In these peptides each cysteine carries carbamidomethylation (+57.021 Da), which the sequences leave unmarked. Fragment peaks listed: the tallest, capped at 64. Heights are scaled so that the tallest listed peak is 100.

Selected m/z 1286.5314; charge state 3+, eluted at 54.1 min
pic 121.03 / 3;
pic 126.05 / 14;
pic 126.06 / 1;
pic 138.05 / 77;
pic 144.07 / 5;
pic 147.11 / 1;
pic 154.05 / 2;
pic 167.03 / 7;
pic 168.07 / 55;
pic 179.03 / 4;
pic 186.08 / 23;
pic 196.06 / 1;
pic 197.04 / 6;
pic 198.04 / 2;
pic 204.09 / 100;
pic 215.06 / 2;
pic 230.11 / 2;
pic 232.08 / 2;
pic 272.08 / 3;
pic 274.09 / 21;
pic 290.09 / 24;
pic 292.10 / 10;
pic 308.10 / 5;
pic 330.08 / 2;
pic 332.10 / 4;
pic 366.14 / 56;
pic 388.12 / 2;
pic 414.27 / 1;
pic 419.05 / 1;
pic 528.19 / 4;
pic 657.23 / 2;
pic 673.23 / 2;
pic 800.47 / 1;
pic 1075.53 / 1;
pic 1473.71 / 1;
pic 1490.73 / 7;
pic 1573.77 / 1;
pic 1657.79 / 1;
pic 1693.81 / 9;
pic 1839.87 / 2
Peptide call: N[+2366.8253]STLCDLCIGPLK (prob. 90%)
Elemental formula: C152H253N23O87S2 | Theoretical neutral mass: 3856.5522 Da | Matched intensity: 86% | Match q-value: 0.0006 | Stretches of unproven order: N1-L4, C5-D6, L7-I9, G10-L12
Annotation: 147.11 [y1], 414.27 [y4], 800.47 [y7], 1075.53 [y9], 138.05 [oxonium HexNAc fragment], 144.07 [oxonium HexNAc fragment], 168.07 [oxonium HexNAc-2H2O], 186.08 [oxonium HexNAc-H2O], 204.09 [oxonium HexNAc], 274.09 [oxonium NeuAc-H2O], 290.09 [oxonium NeuGc-H2O], 292.10 [oxonium NeuAc], 308.10 [oxonium NeuGc], 366.14 [oxonium HexHexNAc], 528.19 [oxonium Hex2HexNAc], 657.23 [oxonium HexHexNAcNeuAc], 1490.73 [Y0], 1693.81 [Y1], 1839.87 [Y1+Fuc]

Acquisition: The origin of the sample is Mus musculus. Sample details: material: blood plasma. Proteins were subjected to digestion with trypsin. Fragmentation method: HCD.